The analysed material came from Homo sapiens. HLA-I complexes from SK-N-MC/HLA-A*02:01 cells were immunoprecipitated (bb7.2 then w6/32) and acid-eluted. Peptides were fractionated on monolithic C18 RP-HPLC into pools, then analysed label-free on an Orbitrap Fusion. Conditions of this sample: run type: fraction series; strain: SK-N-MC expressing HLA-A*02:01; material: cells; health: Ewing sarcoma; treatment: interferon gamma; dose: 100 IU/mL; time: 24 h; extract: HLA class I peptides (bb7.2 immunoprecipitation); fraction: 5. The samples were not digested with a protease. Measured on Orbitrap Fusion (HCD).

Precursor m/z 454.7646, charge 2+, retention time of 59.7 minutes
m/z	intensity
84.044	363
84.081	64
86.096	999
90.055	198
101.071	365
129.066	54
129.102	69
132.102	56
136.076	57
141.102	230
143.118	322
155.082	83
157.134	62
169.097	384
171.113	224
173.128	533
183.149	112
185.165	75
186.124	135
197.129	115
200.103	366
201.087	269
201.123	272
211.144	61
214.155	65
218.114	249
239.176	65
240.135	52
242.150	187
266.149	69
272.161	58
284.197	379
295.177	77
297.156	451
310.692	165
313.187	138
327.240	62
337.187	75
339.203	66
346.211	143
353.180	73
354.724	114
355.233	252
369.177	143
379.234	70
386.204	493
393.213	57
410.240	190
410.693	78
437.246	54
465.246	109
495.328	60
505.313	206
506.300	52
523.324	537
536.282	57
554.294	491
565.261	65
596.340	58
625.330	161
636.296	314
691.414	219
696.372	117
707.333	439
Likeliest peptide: GLLAPAPAQA
Confidence: 0.85
Close rivals: QLAPLPAQA [0.15]
Formula: C41H69N11O12
Calculated monoisotopic mass: 907.5127 Da
From protein: Sin3 histone deacetylase corepressor complex component SDS3 (SUDS3, Q9H7L9)
Residues: 5-14
Precursor neutral mass: 907.515 Da
Order not fixed by the main ion series: G1-L2, P5-A6, P7-A8
Fragment ions (top candidate): {"84.044": "Imm-Q-NH3", "86.096": "Imm-L/I", "90.055": "y1", "101.071": "Imm-Q", "141.102": "internal AP-CO", "143.118": "a2", "169.097": "internal AP", "171.113": "b2", "200.103": "y2-H2O", "201.087": "y2-NH3", "218.114": "y2", "240.135": "internal APA", "266.149": "internal PAP", "284.197": "b3", "297.156": "internal PAQ", "327.240": "a4", "337.187": "internal APAP", "355.233": "b4", "369.177": "y4-NH3", "386.204": "y4", "465.246": "internal PAPAQ", "495.328": "a6", "505.313": "b6-H2O", "523.324": "b6", "554.294": "y6", "625.330": "y7", "691.414": "b8"}